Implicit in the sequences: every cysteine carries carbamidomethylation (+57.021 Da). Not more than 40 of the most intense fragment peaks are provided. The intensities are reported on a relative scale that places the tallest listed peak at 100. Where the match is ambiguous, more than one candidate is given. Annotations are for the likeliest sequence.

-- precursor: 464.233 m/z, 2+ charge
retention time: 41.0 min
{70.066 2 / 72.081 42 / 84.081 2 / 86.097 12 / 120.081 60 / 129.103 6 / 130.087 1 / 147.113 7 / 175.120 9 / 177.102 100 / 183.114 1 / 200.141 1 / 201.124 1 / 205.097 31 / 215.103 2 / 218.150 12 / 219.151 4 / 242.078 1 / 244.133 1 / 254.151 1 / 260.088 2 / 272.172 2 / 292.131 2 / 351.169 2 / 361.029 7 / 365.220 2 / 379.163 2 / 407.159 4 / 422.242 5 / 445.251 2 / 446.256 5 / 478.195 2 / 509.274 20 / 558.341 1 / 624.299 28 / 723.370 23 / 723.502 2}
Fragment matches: 147.11 [y1 +K] | 218.15 [y2 +A] | 365.22 [y3 +F] | 422.24 [y4 +G] | 509.27 [y5 +S] | 624.30 [y6 +D] | 723.37 [y7 +V] | 205.10 [b2 +GF] | 129.10 [y1-18] | 130.09 [y1-17] | 200.14 [y2-18] | 201.12 [y2-17] | 177.10 [a2] | 215.10 [VD internal] | 242.08 [DSG-18 internal] | 260.09 [DSG internal] | 292.13 [SGF internal] | 407.16 [DSGF internal] | 72.08 [V immonium] | 84.08 [K-17 immonium] | 120.08 [F immonium]
Possible identities:
1. GFVDSGFAK: 99%
Chemical formula: C43H62N10O13 | Theoretical neutral mass: 926.4498 Da | Intensity explained: 86% | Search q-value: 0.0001 | Neutral mass: 926.451 Da | Order not fixed by the main ion series: G1-F2

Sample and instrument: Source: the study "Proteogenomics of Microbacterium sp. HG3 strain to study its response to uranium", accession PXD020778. The sample material stems from Microbacterium sp. Sample details: strain: HG3. The peptides come from proteins digested with trypsin. The mass spectrometer was Q Exactive HF.